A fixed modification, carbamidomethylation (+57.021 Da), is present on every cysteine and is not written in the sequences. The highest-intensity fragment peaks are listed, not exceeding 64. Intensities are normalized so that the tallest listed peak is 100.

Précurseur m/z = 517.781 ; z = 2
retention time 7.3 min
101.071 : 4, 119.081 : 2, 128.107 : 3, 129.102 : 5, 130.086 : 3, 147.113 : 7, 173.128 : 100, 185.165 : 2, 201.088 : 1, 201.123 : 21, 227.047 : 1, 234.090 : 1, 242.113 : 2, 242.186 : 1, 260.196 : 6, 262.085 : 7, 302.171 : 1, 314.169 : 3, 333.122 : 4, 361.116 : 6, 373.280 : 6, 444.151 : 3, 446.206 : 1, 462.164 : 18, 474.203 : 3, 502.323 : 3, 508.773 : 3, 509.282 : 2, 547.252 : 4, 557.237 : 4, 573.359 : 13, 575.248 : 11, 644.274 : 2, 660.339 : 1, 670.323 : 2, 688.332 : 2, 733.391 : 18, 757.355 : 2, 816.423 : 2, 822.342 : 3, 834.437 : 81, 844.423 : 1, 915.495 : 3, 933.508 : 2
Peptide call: TVTCAEILK
Match confidence: 0.99
Modified residues: only the fixed ones | Chemical formula: C44H79N11O15S | Monoisotopic mass: 1033.5478 Da | Share of listed intensity explained: 87% | Bonds covered: 8 of 8 | Precursor neutral mass: 1033.547 Da | Order not fixed by the main ion series: none
Fragment ions: 173.128 a(2) | 834.437 y(7) | 201.123 b(2) | 462.164 int. TCAE | 733.391 y(6) | 573.359 y(5) | 262.085 int. TC | 147.113 y(1) | 373.280 y(3) | 260.196 y(2) | 361.116 int. CAE | 129.102 y(1)-H2O | 333.122 int. TCA | 508.773 parent-H2O(2+) | 130.086 y(1)-NH3 | 502.323 y(4) | 314.169 int. AEI | 474.203 int. CAEI | 915.495 y(8)-H2O | 644.274 b(6)-H2O | 816.423 y(7)-H2O | 757.355 b(7)-H2O | 933.508 y(8) | 201.088 int. AE | 302.171 b(3) | 242.186 y(2)-H2O | 234.090 int. TC-CO

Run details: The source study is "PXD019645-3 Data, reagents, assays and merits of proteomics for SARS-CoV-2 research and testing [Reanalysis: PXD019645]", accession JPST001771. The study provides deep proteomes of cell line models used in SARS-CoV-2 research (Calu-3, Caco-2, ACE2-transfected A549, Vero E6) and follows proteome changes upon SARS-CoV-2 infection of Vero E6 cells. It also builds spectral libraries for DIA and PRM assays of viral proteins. Experimental condition: material: cells. Proteolytic enzyme: trypsin. Acquisition instrument: Orbitrap Fusion Lumos.